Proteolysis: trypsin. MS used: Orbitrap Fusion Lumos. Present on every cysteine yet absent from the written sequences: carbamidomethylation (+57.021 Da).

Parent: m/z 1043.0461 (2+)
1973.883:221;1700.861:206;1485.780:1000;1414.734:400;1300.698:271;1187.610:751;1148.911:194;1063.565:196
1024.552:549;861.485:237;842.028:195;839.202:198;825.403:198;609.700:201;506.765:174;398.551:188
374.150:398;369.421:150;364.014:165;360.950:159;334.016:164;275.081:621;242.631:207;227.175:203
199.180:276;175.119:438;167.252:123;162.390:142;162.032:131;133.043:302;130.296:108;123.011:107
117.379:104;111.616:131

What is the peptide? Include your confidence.
LICNVANLYYTLLMLDR (secure, 99%)

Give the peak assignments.
1485.780 → y12
1187.610 → y9
275.081 → internal CN
1024.552 → y8
175.119 → y1
1414.734 → y11
374.150 → internal CNV
133.043 → imm. C(cam)
199.180 → a2
1300.698 → y10
861.485 → y7
227.175 → b2

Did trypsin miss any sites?
None present.

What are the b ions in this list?
b2.

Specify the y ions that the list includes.
y1, y7, y8, y9, y10, y11 and y12.

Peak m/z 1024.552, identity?
Ion y8 is the peak at m/z 1024.552: the last 8 residues (YTLLMLDR), charge 1+.